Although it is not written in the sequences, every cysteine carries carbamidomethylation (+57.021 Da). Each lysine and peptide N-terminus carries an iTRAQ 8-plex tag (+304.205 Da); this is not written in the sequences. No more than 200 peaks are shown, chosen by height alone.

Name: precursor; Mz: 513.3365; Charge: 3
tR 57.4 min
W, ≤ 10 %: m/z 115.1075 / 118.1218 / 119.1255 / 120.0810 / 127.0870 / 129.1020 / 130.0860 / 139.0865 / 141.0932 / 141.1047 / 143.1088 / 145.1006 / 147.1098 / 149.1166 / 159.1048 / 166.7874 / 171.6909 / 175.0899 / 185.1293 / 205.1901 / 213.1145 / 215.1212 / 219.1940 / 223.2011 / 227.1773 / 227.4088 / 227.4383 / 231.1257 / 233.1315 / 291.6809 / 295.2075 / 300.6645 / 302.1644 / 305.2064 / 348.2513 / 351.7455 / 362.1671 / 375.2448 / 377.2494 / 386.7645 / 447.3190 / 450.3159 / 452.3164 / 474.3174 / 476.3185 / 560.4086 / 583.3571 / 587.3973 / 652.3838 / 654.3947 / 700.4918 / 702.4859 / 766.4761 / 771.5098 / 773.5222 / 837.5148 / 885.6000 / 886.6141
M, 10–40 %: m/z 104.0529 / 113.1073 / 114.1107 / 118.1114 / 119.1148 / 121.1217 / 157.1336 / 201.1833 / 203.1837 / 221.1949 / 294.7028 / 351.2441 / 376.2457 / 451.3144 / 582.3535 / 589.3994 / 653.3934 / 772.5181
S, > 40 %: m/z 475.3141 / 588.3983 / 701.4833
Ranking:
#1 AVLLALAMK (99%)
Modified residues: only the fixed ones; Elemental formula: C57[13C]14H128N16[15N]2O16S; Calculated mass: 1536.9887 Da; Error: -0.7 ppm; Protein: Proteasome assembly chaperone 3 (PSMG3, A0A452DKV5); Position in protein: 94-102; Protein's organism: Capra hircus
Marked peaks: 104.05 -> imm. M | 113.11 -> tag reporter | 114.11 -> tag reporter | 115.11 -> tag reporter | 118.11 -> tag reporter | 118.12 -> tag reporter | 119.11 -> tag reporter | 121.12 -> tag reporter | 157.13 -> internal LA-CO | 185.13 -> internal LA | 291.68 -> y2++ | 348.25 -> a1 | 376.25 -> b1 | 377.25 -> b1 M+1 | 447.32 -> a2 | 451.31 -> y1 | 452.32 -> y1 M+1 | 475.31 -> b2 | 476.32 -> b2 M+1 | 560.41 -> a3 | 582.35 -> y2 | 583.36 -> y2 M+1 | 588.40 -> b3 | 589.40 -> b3 M+1 | 653.39 -> y3 | 654.39 -> y3 M+1 | 701.48 -> b4 | 702.49 -> b4 M+1 | 766.48 -> y4 | 772.52 -> b5 | 773.52 -> b5 M+1 | 837.51 -> y5 | 885.60 -> b6

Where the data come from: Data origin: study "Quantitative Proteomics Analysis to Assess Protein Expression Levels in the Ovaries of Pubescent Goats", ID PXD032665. Organism: Capra hircus. Recorded for this sample: strain: Anhui white goat; material: ovary; itraq mix: prepubertal and pubertal ovaries. Digestion: trypsin. Instrument: Q Exactive HF.